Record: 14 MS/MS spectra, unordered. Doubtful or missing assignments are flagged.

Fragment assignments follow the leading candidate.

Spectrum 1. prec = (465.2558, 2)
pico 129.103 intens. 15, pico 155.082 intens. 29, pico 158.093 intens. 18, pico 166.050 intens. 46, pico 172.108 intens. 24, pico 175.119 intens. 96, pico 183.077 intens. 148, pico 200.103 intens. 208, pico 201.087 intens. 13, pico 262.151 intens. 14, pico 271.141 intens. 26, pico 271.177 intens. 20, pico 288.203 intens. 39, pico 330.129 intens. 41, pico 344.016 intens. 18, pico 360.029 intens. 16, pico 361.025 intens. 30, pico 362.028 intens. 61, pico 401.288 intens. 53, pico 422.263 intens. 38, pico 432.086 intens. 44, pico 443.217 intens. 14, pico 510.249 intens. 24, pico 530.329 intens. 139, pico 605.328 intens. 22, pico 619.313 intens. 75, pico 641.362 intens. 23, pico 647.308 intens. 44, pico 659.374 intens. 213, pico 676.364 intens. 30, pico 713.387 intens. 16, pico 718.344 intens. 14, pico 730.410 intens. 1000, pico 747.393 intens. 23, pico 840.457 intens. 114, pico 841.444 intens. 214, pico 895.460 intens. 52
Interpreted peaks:
  158.093 y1-17
  172.108 a2
  175.119 y1
  183.077 b2-17
  200.103 b2
  201.087 int AE
  271.141 b3
  271.177 y2-17
  288.203 y2
  330.129 int AEE
  401.288 y3
  443.217 int AEEL
  530.329 y4
  641.362 y5-18
  659.374 y5
  713.387 y6-17
  730.410 y6
  840.457 y7-18
  841.444 y7-17
Proposed peptides:
  AQAEELLR, 0.98
Cleavages seen: 6 of 7; From protein: 1-phosphatidylinositol 4,5-bisphosphate phosphodiesterase gamma (LOC113505041, A0A7E5WSW5); Species: Trichoplusia ni

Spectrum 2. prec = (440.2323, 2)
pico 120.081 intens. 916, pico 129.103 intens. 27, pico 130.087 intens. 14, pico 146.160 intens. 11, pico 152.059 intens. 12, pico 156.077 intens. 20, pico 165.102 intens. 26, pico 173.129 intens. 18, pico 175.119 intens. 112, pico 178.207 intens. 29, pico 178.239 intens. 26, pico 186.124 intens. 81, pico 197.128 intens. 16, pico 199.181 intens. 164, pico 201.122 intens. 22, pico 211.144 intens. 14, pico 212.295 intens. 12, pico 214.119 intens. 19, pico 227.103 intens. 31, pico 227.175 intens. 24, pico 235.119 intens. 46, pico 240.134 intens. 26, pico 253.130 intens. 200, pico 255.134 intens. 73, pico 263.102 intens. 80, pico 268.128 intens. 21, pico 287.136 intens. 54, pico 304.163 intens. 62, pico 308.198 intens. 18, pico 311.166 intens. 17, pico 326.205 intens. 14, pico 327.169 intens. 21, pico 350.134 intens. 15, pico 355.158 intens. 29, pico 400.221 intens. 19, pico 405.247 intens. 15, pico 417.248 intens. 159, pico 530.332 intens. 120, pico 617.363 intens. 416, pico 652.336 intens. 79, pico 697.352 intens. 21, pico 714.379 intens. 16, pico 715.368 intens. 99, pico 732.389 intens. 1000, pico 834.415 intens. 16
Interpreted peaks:
  120.081 F immonium
  173.129 int IS-28
  175.119 y1
  201.122 int IS
  263.102 b2
  287.136 y2-17
  304.163 y2
  400.221 y3-17
  417.248 y3
  617.363 y5
  714.379 y6-18
  715.368 y6-17
  732.389 y6
Proposed peptides:
  FDISLER, 0.50
  FDSILER, 0.30
These differ by one swap of neighbours.

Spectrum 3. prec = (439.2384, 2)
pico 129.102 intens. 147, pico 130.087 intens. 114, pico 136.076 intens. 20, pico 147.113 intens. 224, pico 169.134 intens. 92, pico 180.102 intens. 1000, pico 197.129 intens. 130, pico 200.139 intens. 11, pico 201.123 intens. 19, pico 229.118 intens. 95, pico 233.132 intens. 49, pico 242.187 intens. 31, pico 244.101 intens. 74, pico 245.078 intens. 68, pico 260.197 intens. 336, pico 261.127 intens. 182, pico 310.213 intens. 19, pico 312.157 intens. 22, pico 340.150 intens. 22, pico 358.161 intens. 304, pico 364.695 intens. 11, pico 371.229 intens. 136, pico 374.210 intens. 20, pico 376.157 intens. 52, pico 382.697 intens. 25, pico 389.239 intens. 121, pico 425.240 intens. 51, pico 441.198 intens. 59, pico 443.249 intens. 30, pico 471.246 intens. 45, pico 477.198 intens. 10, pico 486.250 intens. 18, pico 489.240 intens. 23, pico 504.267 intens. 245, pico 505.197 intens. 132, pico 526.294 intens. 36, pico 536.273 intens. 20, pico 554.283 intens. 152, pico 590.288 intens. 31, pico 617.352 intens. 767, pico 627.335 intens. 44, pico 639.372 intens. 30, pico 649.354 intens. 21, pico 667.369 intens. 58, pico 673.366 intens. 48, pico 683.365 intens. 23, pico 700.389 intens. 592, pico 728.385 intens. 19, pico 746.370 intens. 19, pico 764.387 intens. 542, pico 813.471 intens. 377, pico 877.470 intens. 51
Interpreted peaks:
  129.102 y1-18
  130.087 y1-17
  147.113 y1
  197.129 b2-64
  201.123 int LD-28
  229.118 int LD
  233.132 a2
  242.187 y2-18
  245.078 int DE
  260.197 y2
  261.127 b2
  310.213 b3-64
  340.150 int LDE-18
  358.161 int LDE
  371.229 y3-18
  374.210 b3
  376.157 int M[+15.9949]LD
  382.697 y6^2+
  389.239 y3
  425.240 b4-64
  471.246 int LDEL
  489.240 b4
  504.267 y4
  505.197 int M[+15.9949]LDE
  554.283 b5-64
  617.352 y5
  667.369 b6-64
  700.389 y6-64
  746.370 y6-18
  764.387 y6
  877.470 p
Proposed peptides:
  LM[+15.9949]LDELK, 0.98
Cleavages seen: 6 of 6; From protein: RNA-splicing ligase RtcB homolog (LOC113508025, A0A7E5X325); Species: Trichoplusia ni

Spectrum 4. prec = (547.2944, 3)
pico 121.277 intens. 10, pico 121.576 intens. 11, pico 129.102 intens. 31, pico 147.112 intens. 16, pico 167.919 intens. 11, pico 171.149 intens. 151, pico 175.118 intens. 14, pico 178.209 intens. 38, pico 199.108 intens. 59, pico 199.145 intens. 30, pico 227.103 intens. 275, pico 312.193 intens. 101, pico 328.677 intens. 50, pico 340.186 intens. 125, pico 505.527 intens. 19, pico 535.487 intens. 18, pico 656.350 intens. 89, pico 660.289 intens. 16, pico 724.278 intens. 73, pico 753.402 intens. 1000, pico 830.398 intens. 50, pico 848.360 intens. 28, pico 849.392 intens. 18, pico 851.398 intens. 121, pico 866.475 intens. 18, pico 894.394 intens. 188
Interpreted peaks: none made
Proposed peptides: unknown

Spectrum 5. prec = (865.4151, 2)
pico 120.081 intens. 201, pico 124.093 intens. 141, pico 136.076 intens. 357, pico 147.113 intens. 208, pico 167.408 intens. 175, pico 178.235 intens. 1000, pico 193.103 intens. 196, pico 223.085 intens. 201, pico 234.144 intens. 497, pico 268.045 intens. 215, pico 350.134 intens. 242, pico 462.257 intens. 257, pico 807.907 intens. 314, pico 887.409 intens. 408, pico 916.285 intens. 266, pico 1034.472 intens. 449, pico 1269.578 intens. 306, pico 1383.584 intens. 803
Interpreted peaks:
  120.081 F immonium
  136.076 Y immonium
  147.113 y1
  234.144 y2
  350.134 int YAD
  462.257 y4
  807.907 y13^2+
  887.409 b7
  1034.472 b8
  1383.584 b11
Proposed peptides:
  DC[+57.0215]RDNLLFYADLSK, 0.98
Cleavages seen: 7 of 13; From protein: Prolyl endopeptidase (LOC113496371, A0A7E5VSN9); Species: Trichoplusia ni

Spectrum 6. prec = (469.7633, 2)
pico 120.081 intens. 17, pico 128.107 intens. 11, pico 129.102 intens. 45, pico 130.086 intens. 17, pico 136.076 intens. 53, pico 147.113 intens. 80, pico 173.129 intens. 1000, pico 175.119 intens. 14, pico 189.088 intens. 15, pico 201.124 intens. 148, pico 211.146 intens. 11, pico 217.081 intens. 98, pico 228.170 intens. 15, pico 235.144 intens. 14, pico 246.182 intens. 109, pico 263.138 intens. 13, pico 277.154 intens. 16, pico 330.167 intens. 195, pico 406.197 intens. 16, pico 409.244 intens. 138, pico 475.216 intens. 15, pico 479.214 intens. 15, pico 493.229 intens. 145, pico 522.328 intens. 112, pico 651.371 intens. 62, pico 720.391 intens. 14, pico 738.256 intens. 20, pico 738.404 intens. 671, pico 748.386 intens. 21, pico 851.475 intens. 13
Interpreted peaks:
  129.102 y1-18
  130.086 y1-17
  136.076 Y immonium
  147.113 y1
  173.129 a2
  189.088 int SE-28
  201.124 b2
  217.081 int SE
  228.170 y2-18
  235.144 int YV-28
  246.182 y2
  263.138 int YV
  277.154 int IY
  330.167 int LSE
  406.197 int EIY
  409.244 y3
  493.229 int SEIY
  522.328 y4
  651.371 y5
  720.391 y6-18
  738.404 y6
Proposed peptides:
  SLSEIYVK, 0.99
Cleavages seen: 6 of 7

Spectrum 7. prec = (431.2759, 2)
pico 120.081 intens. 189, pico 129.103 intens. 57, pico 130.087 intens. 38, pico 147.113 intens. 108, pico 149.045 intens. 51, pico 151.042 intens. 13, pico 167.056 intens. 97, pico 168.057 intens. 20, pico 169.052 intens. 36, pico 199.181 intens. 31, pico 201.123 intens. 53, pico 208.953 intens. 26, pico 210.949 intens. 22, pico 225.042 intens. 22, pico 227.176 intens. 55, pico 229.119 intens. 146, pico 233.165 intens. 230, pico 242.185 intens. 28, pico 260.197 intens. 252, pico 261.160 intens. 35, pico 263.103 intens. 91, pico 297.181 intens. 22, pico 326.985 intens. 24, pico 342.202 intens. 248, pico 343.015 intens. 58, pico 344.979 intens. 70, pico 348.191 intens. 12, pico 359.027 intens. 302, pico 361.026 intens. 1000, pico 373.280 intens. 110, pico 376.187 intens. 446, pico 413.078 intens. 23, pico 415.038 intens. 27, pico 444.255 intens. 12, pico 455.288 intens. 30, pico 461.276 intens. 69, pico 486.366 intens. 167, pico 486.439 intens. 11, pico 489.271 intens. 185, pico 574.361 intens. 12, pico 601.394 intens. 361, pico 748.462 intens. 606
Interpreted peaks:
  120.081 F immonium
  129.103 y1-18
  130.087 y1-17
  147.113 y1
  199.181 int LL-28
  201.123 int DL-28
  227.176 int LL
  229.119 int DL
  233.165 a2
  242.185 y2-18
  260.197 y2
  261.160 b2
  263.103 int FD
  342.202 int DLL
  348.191 a3
  373.280 y3
  376.187 b3
  455.288 int DLLL
  461.276 a4
  486.366 y4
  489.271 b4
  601.394 y5
  748.462 y6
Proposed peptides:
  IFDLLLK, 0.55
  IFDILLK, 0.40
I/L variants: identical fragment masses.

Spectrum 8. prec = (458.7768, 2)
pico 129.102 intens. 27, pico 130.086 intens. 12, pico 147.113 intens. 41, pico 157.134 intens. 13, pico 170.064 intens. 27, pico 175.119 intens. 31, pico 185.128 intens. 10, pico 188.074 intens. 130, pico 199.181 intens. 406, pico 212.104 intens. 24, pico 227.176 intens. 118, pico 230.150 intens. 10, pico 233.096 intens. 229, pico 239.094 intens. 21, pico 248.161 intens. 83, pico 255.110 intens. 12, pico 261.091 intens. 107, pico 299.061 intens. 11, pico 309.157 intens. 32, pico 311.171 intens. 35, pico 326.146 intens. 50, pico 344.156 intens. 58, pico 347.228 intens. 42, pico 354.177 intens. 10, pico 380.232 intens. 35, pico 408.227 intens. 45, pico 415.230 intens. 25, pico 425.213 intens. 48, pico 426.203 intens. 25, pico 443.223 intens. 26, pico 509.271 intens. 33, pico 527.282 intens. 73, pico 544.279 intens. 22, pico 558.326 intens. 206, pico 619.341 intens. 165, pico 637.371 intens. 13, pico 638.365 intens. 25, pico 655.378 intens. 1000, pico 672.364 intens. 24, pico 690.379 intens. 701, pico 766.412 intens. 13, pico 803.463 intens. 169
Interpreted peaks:
  129.102 y1-18
  130.086 y1-17
  147.113 y1
  157.134 int LA-28
  185.128 int LA
  199.181 a2
  227.176 b2
  230.150 y2-18
  248.161 y2
  344.156 int AGNT
  347.228 y3
  619.341 y6
  672.364 y7-18
  690.379 y7
  803.463 y8
Proposed peptides:
  LLAGNTVTK, 0.95
Cleavages seen: 6 of 8

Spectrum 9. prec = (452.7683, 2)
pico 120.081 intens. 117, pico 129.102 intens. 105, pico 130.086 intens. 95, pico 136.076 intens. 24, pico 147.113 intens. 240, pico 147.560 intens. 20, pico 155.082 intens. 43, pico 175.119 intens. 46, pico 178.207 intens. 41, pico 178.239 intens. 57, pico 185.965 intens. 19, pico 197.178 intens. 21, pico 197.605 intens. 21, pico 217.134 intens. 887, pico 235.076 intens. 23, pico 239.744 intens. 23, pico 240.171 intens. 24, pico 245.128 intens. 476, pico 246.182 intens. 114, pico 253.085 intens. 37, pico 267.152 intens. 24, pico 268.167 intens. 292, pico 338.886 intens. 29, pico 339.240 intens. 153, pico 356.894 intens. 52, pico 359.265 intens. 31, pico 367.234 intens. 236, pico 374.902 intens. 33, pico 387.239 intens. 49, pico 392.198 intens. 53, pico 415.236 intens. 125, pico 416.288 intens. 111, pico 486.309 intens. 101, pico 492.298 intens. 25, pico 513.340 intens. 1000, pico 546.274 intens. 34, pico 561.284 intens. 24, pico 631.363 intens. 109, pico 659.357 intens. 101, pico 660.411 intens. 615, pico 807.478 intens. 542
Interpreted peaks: none made
Proposed peptides: none found

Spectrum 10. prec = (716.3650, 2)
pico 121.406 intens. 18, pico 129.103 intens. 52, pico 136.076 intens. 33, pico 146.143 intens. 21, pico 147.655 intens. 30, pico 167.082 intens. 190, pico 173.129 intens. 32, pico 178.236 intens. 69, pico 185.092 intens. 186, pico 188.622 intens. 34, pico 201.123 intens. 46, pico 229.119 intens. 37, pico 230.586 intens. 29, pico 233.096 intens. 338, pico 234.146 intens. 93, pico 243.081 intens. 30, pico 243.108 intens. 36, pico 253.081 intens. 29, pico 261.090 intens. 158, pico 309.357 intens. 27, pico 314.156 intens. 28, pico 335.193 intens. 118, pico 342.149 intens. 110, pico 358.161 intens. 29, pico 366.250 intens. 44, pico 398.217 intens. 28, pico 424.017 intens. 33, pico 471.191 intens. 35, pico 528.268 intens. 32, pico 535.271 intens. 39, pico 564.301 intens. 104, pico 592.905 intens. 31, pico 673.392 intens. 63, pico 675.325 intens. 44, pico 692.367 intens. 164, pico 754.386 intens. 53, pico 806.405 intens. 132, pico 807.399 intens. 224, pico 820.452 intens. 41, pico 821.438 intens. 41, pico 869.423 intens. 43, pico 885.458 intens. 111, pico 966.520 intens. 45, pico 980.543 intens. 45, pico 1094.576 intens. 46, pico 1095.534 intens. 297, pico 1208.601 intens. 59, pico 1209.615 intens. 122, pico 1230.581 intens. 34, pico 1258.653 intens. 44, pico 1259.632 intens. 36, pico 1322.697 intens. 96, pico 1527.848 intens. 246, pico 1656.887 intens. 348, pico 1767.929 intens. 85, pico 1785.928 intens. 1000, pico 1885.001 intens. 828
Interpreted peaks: none made
Proposed peptides: unidentified

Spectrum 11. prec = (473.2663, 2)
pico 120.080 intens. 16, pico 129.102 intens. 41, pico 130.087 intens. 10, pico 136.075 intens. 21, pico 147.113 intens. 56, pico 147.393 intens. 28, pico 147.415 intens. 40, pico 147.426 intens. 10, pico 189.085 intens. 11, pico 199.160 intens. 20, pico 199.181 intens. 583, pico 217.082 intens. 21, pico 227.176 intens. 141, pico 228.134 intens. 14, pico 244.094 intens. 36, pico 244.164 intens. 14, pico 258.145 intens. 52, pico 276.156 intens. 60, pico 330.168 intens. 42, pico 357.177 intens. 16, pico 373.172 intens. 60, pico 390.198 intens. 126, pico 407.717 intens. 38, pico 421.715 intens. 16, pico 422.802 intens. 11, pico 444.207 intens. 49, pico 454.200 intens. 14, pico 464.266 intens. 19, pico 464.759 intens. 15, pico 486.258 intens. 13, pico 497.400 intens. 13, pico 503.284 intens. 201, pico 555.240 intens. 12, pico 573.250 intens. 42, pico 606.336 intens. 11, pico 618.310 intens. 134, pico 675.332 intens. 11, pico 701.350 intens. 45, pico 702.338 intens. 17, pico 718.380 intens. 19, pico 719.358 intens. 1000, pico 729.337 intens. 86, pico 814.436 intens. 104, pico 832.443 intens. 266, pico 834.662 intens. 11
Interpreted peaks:
  129.102 y1-18
  130.087 y1-17
  147.113 y1
  189.085 int TD-28
  199.181 a2
  217.082 int TD
  227.176 b2
  228.134 int LN
  244.094 int NE
  258.145 y2-18
  276.156 y2
  330.168 int LTD
  357.177 int LNE
  373.172 y3-17
  390.198 y3
  407.717 y7-18^2+
  444.207 int TDLN
  464.266 p-18^2+
  464.759 p-17^2+
  486.258 y4-17
  503.284 y4
  618.310 y5
  701.350 y6-18
  702.338 y6-17
  719.358 y6
  814.436 y7-18
  832.443 y7
Proposed peptides:
  LLTDLNEK, 0.99
Cleavages seen: 7 of 7; From protein: Thyroid receptor-interacting protein 11-like isoform X1 (LOC113505488, A0A7E5WV30); Species: Trichoplusia ni

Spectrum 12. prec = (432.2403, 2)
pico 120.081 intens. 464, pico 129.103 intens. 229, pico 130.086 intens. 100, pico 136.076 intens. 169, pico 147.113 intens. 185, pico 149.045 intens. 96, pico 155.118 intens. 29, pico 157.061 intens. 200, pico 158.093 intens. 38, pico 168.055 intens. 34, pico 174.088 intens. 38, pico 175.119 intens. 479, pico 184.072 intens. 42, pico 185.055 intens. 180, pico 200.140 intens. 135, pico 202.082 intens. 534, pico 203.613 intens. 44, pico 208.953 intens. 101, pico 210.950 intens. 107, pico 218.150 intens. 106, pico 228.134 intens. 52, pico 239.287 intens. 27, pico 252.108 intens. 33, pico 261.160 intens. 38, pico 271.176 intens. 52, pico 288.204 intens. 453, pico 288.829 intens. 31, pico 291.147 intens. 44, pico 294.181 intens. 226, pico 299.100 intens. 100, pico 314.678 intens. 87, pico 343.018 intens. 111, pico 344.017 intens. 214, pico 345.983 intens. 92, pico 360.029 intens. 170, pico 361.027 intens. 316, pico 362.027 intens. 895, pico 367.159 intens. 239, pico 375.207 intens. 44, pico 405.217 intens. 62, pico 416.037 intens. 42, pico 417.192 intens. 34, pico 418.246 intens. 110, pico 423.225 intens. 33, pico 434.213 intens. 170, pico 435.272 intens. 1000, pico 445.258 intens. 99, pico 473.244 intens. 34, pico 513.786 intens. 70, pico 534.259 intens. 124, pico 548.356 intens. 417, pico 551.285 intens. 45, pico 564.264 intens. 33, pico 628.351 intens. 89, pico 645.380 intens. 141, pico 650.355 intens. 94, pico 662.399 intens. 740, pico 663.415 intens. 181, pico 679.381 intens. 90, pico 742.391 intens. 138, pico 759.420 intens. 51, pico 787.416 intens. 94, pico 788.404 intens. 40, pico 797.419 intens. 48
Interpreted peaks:
  120.081 F immonium
  158.093 y1-17
  174.088 a2
  175.119 y1
  184.072 b2-18
  185.055 b2-17
  200.140 int NI-28
  202.082 b2
  228.134 int NI
  261.160 int IF
  271.176 y2-17
  288.204 y2
  299.100 b3-17
  418.246 y3-17
  435.272 y3
  548.356 y4
  662.399 y5
  759.420 y6-17
Proposed peptides:
  SNNIFLR, 0.90
Cleavages seen: 5 of 6

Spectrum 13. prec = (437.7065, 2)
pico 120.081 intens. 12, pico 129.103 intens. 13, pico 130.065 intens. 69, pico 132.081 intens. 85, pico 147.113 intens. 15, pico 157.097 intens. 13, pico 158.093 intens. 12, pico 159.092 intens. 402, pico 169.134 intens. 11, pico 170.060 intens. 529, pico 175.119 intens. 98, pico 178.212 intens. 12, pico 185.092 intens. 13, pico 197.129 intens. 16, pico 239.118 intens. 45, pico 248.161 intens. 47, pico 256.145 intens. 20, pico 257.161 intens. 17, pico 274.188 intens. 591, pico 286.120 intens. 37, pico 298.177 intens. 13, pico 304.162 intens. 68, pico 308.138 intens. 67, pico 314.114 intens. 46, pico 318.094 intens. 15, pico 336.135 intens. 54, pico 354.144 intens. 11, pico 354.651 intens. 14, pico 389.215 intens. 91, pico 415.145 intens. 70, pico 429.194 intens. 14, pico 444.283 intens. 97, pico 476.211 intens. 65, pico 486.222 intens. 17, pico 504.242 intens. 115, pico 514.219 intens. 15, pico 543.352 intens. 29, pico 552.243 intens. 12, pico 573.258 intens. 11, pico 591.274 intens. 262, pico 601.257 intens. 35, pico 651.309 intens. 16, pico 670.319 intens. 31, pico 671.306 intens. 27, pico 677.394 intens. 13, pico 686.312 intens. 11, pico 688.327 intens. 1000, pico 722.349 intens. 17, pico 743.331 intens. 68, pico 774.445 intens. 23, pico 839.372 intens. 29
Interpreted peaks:
  157.097 int PS-28
  158.093 y1-17
  159.092 W immonium
  175.119 y1
  185.092 int PS
  256.145 a2
  257.161 y2-17
  274.188 y2
  318.094 int SDD
  389.215 y3
  415.145 int PSDD
  429.194 p-17^2+
  504.242 y4
  514.219 int PSDDV
  573.258 y5-18
  591.274 y5
  670.319 y6-18
  671.306 y6-17
  688.327 y6
Proposed peptides:
  WPSDDVR, 0.99
Cleavages seen: 6 of 6

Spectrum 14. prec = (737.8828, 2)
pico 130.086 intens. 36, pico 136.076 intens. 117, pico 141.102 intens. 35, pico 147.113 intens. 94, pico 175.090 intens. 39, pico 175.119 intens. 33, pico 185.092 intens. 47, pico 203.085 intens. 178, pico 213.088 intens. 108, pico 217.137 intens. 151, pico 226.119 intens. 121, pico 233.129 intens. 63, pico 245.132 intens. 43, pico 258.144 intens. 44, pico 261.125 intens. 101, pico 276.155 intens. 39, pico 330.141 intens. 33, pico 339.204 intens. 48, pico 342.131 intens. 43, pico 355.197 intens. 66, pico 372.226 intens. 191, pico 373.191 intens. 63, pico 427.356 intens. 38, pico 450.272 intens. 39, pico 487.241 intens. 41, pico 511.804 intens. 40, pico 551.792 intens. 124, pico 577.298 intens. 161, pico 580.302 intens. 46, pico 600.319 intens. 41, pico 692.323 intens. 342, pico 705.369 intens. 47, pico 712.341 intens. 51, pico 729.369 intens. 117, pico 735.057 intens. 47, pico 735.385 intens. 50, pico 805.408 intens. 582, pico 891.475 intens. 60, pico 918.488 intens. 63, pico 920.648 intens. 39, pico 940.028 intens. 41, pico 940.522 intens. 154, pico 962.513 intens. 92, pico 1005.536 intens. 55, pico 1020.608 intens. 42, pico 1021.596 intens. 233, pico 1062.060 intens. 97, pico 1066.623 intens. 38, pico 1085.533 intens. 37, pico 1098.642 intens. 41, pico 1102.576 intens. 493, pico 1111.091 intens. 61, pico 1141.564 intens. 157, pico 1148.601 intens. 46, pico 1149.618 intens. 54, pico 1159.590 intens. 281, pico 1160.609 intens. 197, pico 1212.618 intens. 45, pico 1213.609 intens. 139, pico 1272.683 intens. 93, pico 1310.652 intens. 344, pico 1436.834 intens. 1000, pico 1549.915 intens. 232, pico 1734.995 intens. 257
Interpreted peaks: none made
Proposed peptides: unassigned

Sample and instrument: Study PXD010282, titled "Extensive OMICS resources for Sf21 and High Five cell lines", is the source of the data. Organisms in this study: Spodoptera frugiperda and Trichoplusia ni. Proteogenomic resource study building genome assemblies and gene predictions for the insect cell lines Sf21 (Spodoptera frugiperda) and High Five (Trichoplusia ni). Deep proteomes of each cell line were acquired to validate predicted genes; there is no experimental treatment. Proteolysis: trypsin. Peaks come from MaxQuant's processed lists, in which most multiply charged fragments are given as 1+.